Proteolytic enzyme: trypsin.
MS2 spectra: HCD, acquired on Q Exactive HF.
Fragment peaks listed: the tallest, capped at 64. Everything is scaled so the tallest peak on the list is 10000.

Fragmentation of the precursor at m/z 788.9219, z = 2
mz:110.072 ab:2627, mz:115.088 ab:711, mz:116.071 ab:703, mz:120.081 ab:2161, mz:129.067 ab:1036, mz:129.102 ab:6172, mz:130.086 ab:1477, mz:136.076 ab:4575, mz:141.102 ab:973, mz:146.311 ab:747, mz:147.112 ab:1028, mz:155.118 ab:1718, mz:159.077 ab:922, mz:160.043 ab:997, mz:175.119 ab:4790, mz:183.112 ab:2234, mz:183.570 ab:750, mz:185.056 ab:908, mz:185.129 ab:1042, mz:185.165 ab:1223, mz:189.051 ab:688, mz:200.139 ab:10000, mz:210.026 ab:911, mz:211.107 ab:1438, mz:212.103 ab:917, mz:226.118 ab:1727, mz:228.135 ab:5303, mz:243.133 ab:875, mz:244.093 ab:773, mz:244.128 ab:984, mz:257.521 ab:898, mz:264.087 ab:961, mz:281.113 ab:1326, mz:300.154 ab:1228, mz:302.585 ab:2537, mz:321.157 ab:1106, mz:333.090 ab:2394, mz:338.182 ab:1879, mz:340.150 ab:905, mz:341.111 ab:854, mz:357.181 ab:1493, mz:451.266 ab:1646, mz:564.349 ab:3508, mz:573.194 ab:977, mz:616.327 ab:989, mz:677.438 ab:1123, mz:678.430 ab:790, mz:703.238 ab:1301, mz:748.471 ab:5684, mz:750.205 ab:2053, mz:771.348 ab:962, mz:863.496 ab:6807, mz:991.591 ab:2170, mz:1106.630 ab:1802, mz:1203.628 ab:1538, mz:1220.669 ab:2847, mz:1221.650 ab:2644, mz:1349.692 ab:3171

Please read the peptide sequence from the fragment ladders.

With m/z 788.9219 and charge 2+, the precursor has a neutral mass of 1575.829 Da.

y ladder (C-terminus first), start = water + proton (19.018):
y1 175.119: +156.101 = R
y2 338.182: +163.063 = Y
y3 451.266: +113.084 = L/I
y4 564.349: +113.083 = L/I
y5 677.438: +113.089 = L/I
y6 748.471: +71.033 = A
y7 863.496: +115.025 = D
y8 991.591: +128.095 = K
y9 1106.630: +115.039 = D
y10 1220.669: +114.039 = N
y11 1349.692: +129.023 = E
From the final y ion to the whole peptide (MH+): 227.14 = a gap (could be A + R, or K + V, or L/I + N, or Q + V, in either order)

Here is the b series, read from the N-terminus and starting from a proton (1.007):
b2 228.135: +227.128 = a gap (could be A + R, or L/I + N, or Q + V, in either order)
b3 357.181: +129.046 = E

What the steps support is <gap 227.128>ENDKDALLLYR; they leave the rest open. L stands for leucine or isoleucine, which have the same mass.

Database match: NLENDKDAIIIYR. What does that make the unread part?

227.128 Da is NL, whose residues add up to 227.127.
Its calculated mass is 1575.826 Da, and the precursor gives 1575.829.

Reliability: 0.99
Explained peaks:
136.076  Y immonium
175.119  y1+
185.129  internal AI
200.139  a2+
211.107  b2-NH3+
228.135  b2+
243.133  internal LE
244.093  internal EN
244.128  internal DK
300.154  internal DAI
321.157  y2-NH3+
338.182  y2+
340.150  b3-NH3+
357.181  b3+
451.266  y3+
564.349  y4+
677.438  y5+
748.471  y6+
863.496  y7+
991.591  y8+
1106.630  y9+
1203.628  y10-NH3+
1220.669  y10+
1221.650  b11-H2O+
1349.692  y11+